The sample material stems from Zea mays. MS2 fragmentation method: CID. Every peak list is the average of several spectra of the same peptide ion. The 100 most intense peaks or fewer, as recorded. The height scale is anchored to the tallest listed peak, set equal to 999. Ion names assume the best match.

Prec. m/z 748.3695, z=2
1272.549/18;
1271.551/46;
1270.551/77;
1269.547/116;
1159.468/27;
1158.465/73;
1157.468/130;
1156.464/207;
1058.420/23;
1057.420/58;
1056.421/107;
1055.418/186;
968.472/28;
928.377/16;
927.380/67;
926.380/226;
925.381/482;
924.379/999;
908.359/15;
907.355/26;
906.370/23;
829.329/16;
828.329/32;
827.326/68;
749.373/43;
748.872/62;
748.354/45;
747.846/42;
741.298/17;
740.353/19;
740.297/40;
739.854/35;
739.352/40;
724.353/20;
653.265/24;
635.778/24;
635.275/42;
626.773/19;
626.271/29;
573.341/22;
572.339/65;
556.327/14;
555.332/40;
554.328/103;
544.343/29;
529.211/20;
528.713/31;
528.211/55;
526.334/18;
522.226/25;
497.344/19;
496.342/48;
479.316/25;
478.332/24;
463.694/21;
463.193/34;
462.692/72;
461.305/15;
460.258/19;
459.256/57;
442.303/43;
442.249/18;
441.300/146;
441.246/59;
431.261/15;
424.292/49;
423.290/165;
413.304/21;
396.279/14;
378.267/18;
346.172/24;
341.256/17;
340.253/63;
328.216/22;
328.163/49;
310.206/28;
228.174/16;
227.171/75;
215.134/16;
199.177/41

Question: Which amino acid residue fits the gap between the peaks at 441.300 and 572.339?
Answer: The gap comes to 131.039. The residue that fits is methionine (M), residue mass 131.040.

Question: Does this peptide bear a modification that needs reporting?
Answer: No modifications to list.

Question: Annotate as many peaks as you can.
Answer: y4 = 522.226; y5 = 653.265; y6 = 740.297; y7 = 827.326; y8 = 924.379; y8^2 = 462.692; y9 = 1055.418; y9^2 = 528.211; y10 = 1156.464; y11 = 1269.547; y11^2 = 635.275; b2 = 227.171; b3 = 340.253; b4 = 441.300; b5 = 572.339; y8-18 = 906.370; y8-17 = 907.355; y11-18^2 = 626.271; b4-18 = 423.290; b5-18 = 554.328; a2 = 199.177; a4 = 413.304; a5 = 544.343; precursor-18^2 = 739.352; precursor^2 = 748.354; internal-LT = 215.134; internal-ILT-18 = 310.206; internal-LTM-18 = 328.163; internal-ILT = 328.216; internal-LTM = 346.172; internal-ILTM = 459.256; b2+i = 228.174; b3+i = 341.256; b4-18+i = 424.292; b4+i = 442.303; internal-ILTM+i = 460.258; y8^2+i = 463.193; y8^2+2i = 463.694; y9^2+i = 528.713; y9^2+2i = 529.211; b5-18+i = 555.332; b5-18+2i = 556.327; b5+i = 573.341; y11-18^2+i = 626.773; y11^2+i = 635.778; precursor-18^2+i = 739.854; precursor-18^2+2i = 740.353; y6+i = 741.298; y7+i = 828.329; y7+2i = 829.329; y8-17+i = 908.359; y8+i = 925.381; y8+2i = 926.380; y8+3i = 927.380; y9+i = 1056.421; y9+2i = 1057.420; y9+3i = 1058.420; y10+i = 1157.468; y10+2i = 1158.465; y10+3i = 1159.468; y11+i = 1270.551; y11+2i = 1271.551; y11+3i = 1272.549

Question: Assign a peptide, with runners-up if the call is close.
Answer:
1. LILTMPSSMSMER (0.99)

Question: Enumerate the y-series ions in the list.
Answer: y4, y5, y6, y7, y8, y9, y10 and y11.

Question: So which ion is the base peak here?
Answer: m/z 924.379 is assigned as y8, that is, the last 8 residues (PSSMSMER), charge 1+.